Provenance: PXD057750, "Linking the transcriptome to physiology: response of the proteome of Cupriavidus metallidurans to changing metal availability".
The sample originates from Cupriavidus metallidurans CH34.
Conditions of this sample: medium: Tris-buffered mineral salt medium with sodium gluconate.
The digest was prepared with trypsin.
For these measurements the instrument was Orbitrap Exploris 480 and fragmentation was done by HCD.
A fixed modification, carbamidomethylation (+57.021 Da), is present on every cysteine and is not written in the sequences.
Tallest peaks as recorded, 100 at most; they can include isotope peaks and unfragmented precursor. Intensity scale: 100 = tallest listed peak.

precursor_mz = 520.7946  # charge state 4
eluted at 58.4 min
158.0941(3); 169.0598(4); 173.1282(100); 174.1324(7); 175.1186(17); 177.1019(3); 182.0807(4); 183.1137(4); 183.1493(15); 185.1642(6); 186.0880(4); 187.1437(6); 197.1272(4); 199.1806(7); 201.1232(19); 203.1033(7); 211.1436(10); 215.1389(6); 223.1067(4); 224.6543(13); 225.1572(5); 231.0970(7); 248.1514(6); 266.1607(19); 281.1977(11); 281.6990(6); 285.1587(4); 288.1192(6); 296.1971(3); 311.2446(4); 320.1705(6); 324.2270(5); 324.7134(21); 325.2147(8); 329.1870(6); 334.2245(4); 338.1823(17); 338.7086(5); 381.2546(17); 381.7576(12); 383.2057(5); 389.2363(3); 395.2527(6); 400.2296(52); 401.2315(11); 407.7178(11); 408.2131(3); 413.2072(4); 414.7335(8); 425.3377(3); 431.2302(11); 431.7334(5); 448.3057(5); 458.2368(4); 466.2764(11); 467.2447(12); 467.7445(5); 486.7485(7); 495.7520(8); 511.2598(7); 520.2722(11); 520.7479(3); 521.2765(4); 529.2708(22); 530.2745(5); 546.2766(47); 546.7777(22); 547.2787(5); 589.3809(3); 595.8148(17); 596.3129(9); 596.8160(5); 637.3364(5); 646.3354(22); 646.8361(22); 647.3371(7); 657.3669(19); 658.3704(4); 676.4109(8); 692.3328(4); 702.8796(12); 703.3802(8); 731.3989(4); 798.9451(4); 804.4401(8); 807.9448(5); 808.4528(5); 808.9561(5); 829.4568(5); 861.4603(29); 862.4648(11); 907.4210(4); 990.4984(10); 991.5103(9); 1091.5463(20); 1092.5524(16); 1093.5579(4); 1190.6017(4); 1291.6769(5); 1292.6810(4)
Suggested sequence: SLHKPILTVTEGFKEPQR
Certainty: 99%
Mods: none | Chemical formula: C94H154N26O27 | Monoisotopic mass: 2079.1477 Da | Intensity explained: 76% | Protein: UspA, universal stress protein (Tn6050) (uspA11, Q1LEG3) | Location: 152-169 | Measured neutral mass: 2079.149 Da | Order not shown by the fragments: S1-L2, P5-I6, P16-Q17
Assigned peaks: 158.0941 is y1-NH3; 173.1282 is a2; 174.1324 is a2 iso1; 175.1186 is y1; 183.1137 is b2-H2O; 183.1493 is internal PI-CO; 187.1437 is internal LT-CO; 197.1272 is internal LT-H2O; 201.1232 is b2; 203.1033 is internal TE-CO; 211.1436 is internal PI; 215.1389 is internal LT; 231.0970 is internal TE; 266.1607 is internal HK; 288.1192 is internal TEG; 320.1705 is b3-H2O; 324.2270 is internal PIL; 329.1870 is y5(2+); 338.1823 is b3; 338.7086 is b6(2+); 383.2057 is y3-NH3; 395.2527 is b7(2+); 400.2296 is y3; 401.2315 is y3 iso1; 431.2302 is y7(2+); 431.7334 is y7(2+) iso1; 466.2764 is b4; 486.7485 is y8-H2O(2+); 495.7520 is y8(2+); 511.2598 is y4-H2O; 529.2708 is y4; 530.2745 is y4 iso1; 546.2766 is y9(2+); 546.7777 is y9(2+) iso1; 547.2787 is y9(2+) iso2; 595.8148 is y10(2+); 596.3129 is y10(2+) iso1; 596.8160 is y10(2+) iso2; 637.3364 is y11-H2O(2+); 646.3354 is y11(2+); 646.8361 is y11(2+) iso1; 647.3371 is y11(2+) iso2; 657.3669 is y5; 658.3704 is y5 iso1; 676.4109 is b6; 702.8796 is y12(2+); 703.3802 is y12(2+) iso1; 798.9451 is y14-H2O(2+); 804.4401 is y6; 807.9448 is y14(2+); 808.4528 is y14(2+) iso1; 808.9561 is y14(2+) iso2; 861.4603 is y7; 862.4648 is y7 iso1; 990.4984 is y8; 991.5103 is y8 iso1; 1091.5463 is y9; 1092.5524 is y9 iso1; 1093.5579 is y9 iso2; 1190.6017 is y10; 1291.6769 is y11; 1292.6810 is y11 iso1